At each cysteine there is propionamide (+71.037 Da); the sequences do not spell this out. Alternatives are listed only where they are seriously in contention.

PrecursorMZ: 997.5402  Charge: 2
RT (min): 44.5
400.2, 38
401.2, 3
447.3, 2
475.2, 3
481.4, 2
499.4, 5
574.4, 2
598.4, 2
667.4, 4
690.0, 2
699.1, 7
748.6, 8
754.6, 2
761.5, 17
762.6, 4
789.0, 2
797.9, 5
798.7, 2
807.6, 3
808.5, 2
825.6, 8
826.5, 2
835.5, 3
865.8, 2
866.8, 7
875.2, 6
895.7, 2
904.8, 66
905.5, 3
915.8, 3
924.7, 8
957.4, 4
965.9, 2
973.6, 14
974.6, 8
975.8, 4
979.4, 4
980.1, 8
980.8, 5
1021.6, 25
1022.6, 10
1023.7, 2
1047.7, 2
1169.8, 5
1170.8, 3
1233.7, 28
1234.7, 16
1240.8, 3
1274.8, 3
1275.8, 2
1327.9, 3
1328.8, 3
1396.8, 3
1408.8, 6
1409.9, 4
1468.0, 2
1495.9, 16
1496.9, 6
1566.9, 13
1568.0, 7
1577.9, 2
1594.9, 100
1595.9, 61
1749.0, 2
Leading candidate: GEGRPAVSAPVPDYVVPGVK
Estimated probability: 99%
Elemental formula: C90H144N24O27 | Calculated monoisotopic mass: 1993.0633 Da | Precursor error: +1.3 ppm | Share of listed intensity explained: 71% | Backbone bonds with an ion: 10 of 19 | Precursor neutral mass: 1993.066 Da | Residues whose order the peaks leave open: G1-E2, G3-V7, P10-V11, P12-D13, V16-G18
Marked peaks:
| m/z | ion |
|---|---|
| 1594.9 | y16+ or b16+ |
| 904.8 | y18++ |
| 400.2 | b4+ or y4+ |
| 1233.7 | b13+ |
| 1021.6 | b11+ |
| 761.5 | y7+ |
| 1234.7 | b13+ isotope |
| 1495.9 | b15+ |
| 973.6 | y9+ |
| 1566.9 | a16+ |
| 1022.6 | b11+ isotope |
| 924.7 | b19++ |
| 825.6 | b9+ |
| 974.6 | y9+ isotope |
| 1496.9 | b15+ isotope |
| 1408.8 | y14-H2O+ |
| 499.4 | y5+ |
| 1169.8 | y11+ |
| 762.6 | y7+ isotope |
| 667.4 | b7+ |
| 1240.8 | y12+ |
| 905.5 | b10-NH3+ |
| 1396.8 | b14+ |
| 1170.8 | y11+ isotope |
| 807.6 | b9-H2O+ |
| 1327.9 | y13+ |
| 1328.8 | y13+ isotope |
| 598.4 | y6+ |
| 481.4 | y5-H2O+ |
| 826.5 | b9+ isotope |
| 1749.0 | b18+ |

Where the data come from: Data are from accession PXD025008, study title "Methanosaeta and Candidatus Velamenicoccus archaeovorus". Digestion protease: trypsin. Fragmentation by CID; spectra measured on LTQ Orbitrap Velos. MS2 resolution: low (0.5 m/z tolerance).